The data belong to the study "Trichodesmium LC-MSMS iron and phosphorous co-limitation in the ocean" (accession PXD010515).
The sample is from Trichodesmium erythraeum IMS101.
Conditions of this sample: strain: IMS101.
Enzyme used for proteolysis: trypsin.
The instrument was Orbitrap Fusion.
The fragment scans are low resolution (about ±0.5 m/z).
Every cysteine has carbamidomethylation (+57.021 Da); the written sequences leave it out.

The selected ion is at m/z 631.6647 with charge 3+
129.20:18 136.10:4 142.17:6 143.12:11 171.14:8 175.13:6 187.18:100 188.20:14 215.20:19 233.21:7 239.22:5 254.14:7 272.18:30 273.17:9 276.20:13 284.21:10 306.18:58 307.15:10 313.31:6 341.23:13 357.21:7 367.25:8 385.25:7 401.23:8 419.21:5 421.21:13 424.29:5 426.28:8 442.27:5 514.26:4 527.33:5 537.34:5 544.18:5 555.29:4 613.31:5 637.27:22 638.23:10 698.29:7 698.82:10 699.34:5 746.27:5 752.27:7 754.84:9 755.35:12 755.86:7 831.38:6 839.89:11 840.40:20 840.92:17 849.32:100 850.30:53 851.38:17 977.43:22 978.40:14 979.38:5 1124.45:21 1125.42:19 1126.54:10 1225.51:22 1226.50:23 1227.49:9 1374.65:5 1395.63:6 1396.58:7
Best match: TIGLLGLTFKPDTDDMR
Confidence: 99%
Mods: none
Elemental formula: C83H137N21O27S
Share of listed intensity explained: 64%
Cleavages seen: 14 of 16
Protein: UDP-glucose 6-dehydrogenase (Tery_2477, Q111Y8)
Assignments:
129.20 18 ?
136.10 4 ?
142.17 6 ?
143.12 11 ?
171.14 8 ?
175.13 6 y1
187.18 100 a2
188.20 14 ?
215.20 19 b2
233.21 7 ?
239.22 5 ?
254.14 7 b3-H2O
272.18 30 b3
273.17 9 ?
276.20 13 ?
284.21 10 ?
306.18 58 y2
307.15 10 ?
313.31 6 ?
341.23 13 ?
357.21 7 a4
367.25 8 b4-H2O
385.25 7 b4
401.23 8 ?
419.21 5 ?
421.21 13 y3
424.29 5 ?
426.28 8 ?
442.27 5 ?
514.26 4 ?
527.33 5 a6
537.34 5 b6-H2O
544.18 5 ?
555.29 4 b6
613.31 5 y10^2
637.27 22 y5
638.23 10 y5+i
698.29 7 ?
698.82 10 y12^2
699.34 5 ?
746.27 5 ?
752.27 7 y6
754.84 9 ?
755.35 12 y13^2
755.86 7 ?
831.38 6 ?
839.89 11 ?
840.40 20 y15^2
840.92 17 ?
849.32 100 y7
850.30 53 y7+i
851.38 17 ?
977.43 22 y8
978.40 14 y8+i
979.38 5 ?
1124.45 21 y9
1125.42 19 ?
1126.54 10 ?
1225.51 22 y10
1226.50 23 ?
1227.49 9 ?
1374.65 5 ?
1395.63 6 y12
1396.58 7 ?